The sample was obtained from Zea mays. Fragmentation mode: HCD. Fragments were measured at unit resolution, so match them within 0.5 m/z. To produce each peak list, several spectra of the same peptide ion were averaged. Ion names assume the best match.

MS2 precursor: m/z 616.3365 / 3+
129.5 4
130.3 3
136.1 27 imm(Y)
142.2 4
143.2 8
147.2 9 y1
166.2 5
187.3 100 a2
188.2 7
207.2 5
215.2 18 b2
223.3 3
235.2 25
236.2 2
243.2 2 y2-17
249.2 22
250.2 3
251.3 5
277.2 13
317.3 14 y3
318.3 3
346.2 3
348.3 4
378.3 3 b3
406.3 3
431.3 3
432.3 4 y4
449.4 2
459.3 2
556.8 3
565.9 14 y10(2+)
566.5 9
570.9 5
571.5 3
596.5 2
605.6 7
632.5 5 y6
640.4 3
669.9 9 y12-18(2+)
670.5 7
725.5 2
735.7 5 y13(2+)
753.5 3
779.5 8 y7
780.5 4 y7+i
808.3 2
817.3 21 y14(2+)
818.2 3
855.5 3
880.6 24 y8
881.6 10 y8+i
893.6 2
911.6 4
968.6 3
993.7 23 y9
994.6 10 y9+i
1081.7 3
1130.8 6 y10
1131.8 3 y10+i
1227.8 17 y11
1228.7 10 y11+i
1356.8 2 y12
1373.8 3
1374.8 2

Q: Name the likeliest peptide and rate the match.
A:
- TLYLEPHLTFSLDGIK (near certain)

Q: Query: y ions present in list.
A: y1, y3, y4, y6, y7, y8, y9, y10, y11, y12, y13 and y14.

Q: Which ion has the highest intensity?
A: The peak at m/z 187.3 belongs to a2, i.e. the first 2 residues (TL), charge 1+, minus CO.

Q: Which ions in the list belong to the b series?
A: b2 and b3.

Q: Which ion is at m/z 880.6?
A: That's y8 at m/z 880.6, in other words the last 8 residues (TFSLDGIK), charge 1+.